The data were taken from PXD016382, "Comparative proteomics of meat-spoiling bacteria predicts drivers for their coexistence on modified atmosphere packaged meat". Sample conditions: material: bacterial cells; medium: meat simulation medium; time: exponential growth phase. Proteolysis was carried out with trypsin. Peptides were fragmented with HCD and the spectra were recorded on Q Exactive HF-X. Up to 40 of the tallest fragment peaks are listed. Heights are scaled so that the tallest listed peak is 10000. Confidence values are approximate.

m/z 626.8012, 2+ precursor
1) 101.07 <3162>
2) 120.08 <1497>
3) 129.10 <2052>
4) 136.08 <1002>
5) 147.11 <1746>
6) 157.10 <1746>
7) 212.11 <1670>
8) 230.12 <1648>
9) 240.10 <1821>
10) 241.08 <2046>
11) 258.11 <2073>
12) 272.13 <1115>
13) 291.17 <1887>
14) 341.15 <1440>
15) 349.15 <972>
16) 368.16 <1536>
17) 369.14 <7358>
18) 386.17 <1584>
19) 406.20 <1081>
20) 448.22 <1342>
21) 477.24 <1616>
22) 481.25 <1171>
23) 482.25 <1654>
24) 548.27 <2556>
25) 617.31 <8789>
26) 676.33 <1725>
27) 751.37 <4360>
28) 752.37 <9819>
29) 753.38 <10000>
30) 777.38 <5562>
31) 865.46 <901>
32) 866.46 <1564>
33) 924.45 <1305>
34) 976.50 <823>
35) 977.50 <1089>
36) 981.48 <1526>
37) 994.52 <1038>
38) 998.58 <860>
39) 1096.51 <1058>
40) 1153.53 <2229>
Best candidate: VGDGFTQAADGSK - 0.99
Mods: none
Formula: C52H81N15O21
Share of listed intensity explained: 37%
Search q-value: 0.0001
Precursor neutral mass: 1251.588 Da
Order not shown by the fragments: G11-S12
Marked peaks: y1 = 147.11 | y3 = 291.17 | y4 = 406.20 | y5 = 477.24 | y6 = 548.27 | y7 = 676.33 | y8 = 777.38 | y9 = 924.45 | y10 = 981.48 | y11 = 1096.51 | y12 = 1153.53 | b2 = 157.10 | b3 = 272.13 | a2 = 129.10 | int(AAD) = 258.11 | int(QAAD) = 386.17 | int(FTQA) = 448.22 | imm. Q = 101.07 | imm. F = 120.08